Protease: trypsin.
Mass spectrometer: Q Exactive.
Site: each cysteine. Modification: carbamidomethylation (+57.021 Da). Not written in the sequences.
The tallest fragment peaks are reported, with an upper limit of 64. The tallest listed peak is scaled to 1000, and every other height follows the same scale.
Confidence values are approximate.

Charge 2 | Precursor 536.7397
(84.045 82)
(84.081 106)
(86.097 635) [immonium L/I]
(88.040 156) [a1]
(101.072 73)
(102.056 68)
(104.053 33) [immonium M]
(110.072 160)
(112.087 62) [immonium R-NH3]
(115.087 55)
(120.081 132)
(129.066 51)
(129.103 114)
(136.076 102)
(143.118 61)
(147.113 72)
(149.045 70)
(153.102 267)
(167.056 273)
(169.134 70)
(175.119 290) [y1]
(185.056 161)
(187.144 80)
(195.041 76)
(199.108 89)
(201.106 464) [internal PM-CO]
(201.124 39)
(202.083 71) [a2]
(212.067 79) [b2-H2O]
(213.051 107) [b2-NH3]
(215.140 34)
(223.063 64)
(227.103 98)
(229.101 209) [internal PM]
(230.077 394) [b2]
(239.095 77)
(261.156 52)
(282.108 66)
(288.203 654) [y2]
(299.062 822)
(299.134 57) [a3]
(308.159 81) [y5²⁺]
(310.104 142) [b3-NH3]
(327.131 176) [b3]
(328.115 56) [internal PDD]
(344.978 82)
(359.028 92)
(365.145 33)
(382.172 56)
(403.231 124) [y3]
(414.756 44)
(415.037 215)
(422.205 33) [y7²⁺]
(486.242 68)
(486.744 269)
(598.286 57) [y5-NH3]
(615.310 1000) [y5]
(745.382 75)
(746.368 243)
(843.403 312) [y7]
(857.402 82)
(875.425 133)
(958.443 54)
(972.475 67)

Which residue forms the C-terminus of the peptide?
R (arginine).

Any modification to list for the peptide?
No, there is none to report.

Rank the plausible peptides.
1. DNPMPDDLR: near certain

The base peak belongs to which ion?
For m/z 615.310, the assignment is y5: the last 5 residues (PDDLR), charge 1+.